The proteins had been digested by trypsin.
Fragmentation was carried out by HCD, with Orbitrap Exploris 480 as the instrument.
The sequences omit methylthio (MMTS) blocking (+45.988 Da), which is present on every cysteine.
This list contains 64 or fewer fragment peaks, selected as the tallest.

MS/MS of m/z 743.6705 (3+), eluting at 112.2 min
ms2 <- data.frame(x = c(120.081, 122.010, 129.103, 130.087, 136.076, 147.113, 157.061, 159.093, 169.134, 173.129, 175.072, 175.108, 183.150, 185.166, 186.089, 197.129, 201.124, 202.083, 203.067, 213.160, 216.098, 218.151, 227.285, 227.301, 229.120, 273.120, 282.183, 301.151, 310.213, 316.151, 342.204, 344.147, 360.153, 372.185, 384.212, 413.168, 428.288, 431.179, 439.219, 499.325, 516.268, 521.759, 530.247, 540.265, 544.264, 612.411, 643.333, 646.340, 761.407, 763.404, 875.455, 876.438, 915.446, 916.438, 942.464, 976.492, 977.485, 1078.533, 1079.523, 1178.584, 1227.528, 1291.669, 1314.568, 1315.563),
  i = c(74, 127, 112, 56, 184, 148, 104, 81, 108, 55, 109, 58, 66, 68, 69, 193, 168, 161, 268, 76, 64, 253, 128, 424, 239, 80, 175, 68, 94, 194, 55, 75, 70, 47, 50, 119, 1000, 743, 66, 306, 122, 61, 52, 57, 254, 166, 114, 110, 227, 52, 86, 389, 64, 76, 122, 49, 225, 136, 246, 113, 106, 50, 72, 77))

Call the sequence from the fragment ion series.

In neutral form, the 3+ precursor at m/z 743.6705 has a mass of 2227.990 Da.

y ions, from the C-terminus, starting at water plus a proton (19.018):
y1 147.113: +128.095 = K
y2 218.151: +71.038 = A
y4 428.288: +210.137 = a gap that could be L/I + P
y5 499.325: +71.037 = A
y6 612.411: +113.086 = L/I
y7 761.407: +148.996 = C(+45.99)
y8 876.438: +115.031 = possibly D
y9 977.485: +101.047 = T
y10 1078.533: +101.048 = T
y11 1227.528: +148.995 = C(+45.99)
y12 1314.568: +87.040 = S
From the end of the y ladder to the whole peptide (MH+): 914.43 = a gap, not read here

The b series goes from the N-terminus, and its starting value is a proton (1.007):
b2 203.067: +202.060 = a gap that could be A + M, or D + S
b3 316.151: +113.084 = L/I
b4 431.179: +115.028 = D
b5 544.264: +113.085 = L/I
b6 643.333: +99.069 = V
b? 915.446: +272.113 = a gap, not read here

Combined: {202.060}LDLV{272.113}SCTT{115.031}CLA{210.137}AK. These steps give only the mass of each gap. Mass does not tell L from I, so L stands for either.

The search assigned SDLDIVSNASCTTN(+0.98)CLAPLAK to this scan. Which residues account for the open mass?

202.060 Da is SD, whose residues add up to 202.059.
272.113 Da is SNA, whose residues add up to 272.112.
115.031 Da is N(+0.98), whose residues add up to 115.027.
210.137 Da is PL, whose residues add up to 210.137.
Peptide mass: 2227.983 Da (calculated).

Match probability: 0.98
What each peak is: 428.288 [y4]; 431.179 [b4]; 876.438 [y8]; 499.325 [y5]; 203.067 [b2]; 544.264 [b5]; 218.151 [y2]; 229.120 [internal DL]; 761.407 [y7]; 977.485 [y9]; 316.151 [b3]; 282.183 [internal LAP]; 201.124 [y2-17]; 612.411 [y6]; 202.083 [internal SN]; 147.113 [y1]; 1078.533 [y10]; 516.268 [a5]; 413.168 [b4-18]; 643.333 [b6]; 129.103 [y1-18]; 175.072 [a2]; 1227.528 [y11]; 273.120 [internal SNA]; 1315.563 [y12 isotope]; 213.160 [internal IV]; 344.147 [internal DLD]; 1314.568 [y12]; 360.153 [internal SNAS]; 186.089 [internal NA]; 301.151 [internal VSN]; 185.166 [internal IV-28]; 915.446 [b9]; 130.087 [y1-17]; 342.204 [internal LDI]